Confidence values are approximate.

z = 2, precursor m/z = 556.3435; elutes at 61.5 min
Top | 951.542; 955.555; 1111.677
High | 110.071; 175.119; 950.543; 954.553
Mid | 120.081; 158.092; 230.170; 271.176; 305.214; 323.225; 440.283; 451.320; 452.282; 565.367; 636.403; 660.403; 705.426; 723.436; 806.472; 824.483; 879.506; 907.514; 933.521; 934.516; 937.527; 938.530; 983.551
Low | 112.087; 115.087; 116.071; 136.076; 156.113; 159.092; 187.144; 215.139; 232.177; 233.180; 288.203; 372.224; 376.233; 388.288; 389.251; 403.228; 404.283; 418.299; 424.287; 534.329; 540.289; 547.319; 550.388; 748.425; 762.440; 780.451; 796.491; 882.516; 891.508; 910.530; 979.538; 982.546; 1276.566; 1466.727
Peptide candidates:
#1 [TMTpro]-FLASTLR, 0.99
PTMs: a TMTpro tag on the N-terminus; Precursor mass error: +0.2 ppm; Bond coverage: 6 of 6; Source protein: NACHT and WD repeat domain containing 2 (Nwd2, A0A0G2JZT1); Protein positions: 903-909
Peak identities: {"175.12": "y1", "288.20": "y2", "389.25": "y3", "547.32": "y5", "660.40": "y6", "452.28": "b1", "565.37": "b2", "636.40": "b3", "723.44": "b4", "824.48": "b5", "158.09": "y1-NH3", "271.18": "y2-NH3", "372.22": "y3-NH3", "705.43": "b4-H2O", "806.47": "b5-H2O", "424.29": "a1", "796.49": "a5", "1111.68": "prec", "112.09": "immonium R-NH3", "120.08": "immonium F", "305.21": "tag ion"}

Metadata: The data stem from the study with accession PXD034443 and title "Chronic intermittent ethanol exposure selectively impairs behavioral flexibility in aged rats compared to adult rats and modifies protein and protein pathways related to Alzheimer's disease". The material is from Rattus norvegicus. Sample details: material: hippocampus; time: aged (70 weeks old at start); tmt mix: ethanol gavage and water gavage rats; fraction: 20. The protease used was trypsin. The spectra were recorded on Q Exactive HF.